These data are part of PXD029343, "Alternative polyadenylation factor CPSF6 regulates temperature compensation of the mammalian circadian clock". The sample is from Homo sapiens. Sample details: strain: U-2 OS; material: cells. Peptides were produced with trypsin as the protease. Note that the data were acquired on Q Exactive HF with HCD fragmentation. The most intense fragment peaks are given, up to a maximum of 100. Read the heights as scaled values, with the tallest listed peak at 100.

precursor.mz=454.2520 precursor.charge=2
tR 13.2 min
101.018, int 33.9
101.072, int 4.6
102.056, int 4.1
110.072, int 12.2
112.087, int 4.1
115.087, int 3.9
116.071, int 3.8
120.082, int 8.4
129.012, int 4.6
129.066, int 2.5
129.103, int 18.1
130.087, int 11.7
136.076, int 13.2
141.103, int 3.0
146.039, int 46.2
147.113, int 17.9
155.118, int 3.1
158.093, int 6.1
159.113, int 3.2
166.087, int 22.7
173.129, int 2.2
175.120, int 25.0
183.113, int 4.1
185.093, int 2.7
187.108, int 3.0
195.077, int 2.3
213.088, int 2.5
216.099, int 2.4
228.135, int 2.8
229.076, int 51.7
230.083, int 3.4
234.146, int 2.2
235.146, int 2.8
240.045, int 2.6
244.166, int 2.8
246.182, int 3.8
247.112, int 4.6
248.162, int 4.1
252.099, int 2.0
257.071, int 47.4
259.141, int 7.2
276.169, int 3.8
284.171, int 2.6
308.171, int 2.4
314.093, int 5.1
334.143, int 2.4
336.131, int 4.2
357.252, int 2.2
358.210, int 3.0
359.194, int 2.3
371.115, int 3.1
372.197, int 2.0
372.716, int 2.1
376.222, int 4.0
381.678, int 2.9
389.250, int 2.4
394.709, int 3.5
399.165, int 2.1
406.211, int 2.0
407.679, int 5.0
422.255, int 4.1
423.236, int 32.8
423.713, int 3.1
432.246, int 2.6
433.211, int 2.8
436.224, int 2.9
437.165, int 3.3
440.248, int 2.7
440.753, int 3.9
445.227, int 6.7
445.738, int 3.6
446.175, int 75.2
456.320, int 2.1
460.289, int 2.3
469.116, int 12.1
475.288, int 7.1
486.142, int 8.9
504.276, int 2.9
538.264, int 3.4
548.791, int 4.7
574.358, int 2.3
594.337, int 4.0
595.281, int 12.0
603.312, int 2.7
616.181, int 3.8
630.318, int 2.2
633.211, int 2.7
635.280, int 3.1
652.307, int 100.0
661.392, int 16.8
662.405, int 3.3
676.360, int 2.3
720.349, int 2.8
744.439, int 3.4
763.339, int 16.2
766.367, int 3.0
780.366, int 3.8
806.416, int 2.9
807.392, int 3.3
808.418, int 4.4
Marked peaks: 101.072 immonium Q; 129.103 y_1-H2O; 130.087 y_1-NH3; 147.113 y_1; 183.113 b_2-CH4SO; 247.112 b_2; 248.162 y_2; 334.143 b_3; 358.210 y_3-H2O; 359.194 y_3-NH3; 376.222 y_3; 422.255 precursor-CH4SO(2+); 433.211 b_4; 445.738 precursor-NH3(2+); 475.288 y_4; 574.358 y_5; 661.392 y_6; 808.418 y_7
Proposed peptides:
1. VM(ox)SVVQTK - 90%
Modifications: oxidation on M2 | Theoretical neutral mass: 906.4845 Da | Explained intensity: 14% | Bond coverage: 7 of 7 | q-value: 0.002 | Protein's organism: Homo sapiens | Observed mass: 906.489 Da | Order taken from the database: none